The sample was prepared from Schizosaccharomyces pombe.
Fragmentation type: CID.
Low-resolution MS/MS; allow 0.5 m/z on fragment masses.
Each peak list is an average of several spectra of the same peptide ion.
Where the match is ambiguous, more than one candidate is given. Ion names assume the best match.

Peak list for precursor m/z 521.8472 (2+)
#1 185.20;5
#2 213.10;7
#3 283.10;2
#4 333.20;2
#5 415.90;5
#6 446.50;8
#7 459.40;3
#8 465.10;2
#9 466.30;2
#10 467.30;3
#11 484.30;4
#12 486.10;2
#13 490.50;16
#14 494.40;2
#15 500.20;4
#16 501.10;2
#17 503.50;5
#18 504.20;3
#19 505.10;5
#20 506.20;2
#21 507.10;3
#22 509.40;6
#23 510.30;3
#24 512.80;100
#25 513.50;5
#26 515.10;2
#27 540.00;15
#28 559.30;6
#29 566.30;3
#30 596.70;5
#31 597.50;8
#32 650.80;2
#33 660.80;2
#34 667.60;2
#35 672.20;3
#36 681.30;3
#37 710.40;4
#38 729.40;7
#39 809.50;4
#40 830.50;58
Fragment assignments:
y3	333.20
y5	559.30
y7	729.40
y8	830.50
y8²⁺	415.90
b2	213.10
b5	484.30
b7	710.40
b8	809.50
b5-H2O	466.30
a2	185.20
precursor-H2O²⁺	512.80
Leading candidate: LVTGILIVSK 99%
Mods: none
Elemental formula: C49H91N11O13
Protein: Protein sts5 (sts5, O74454)
Location: 305-314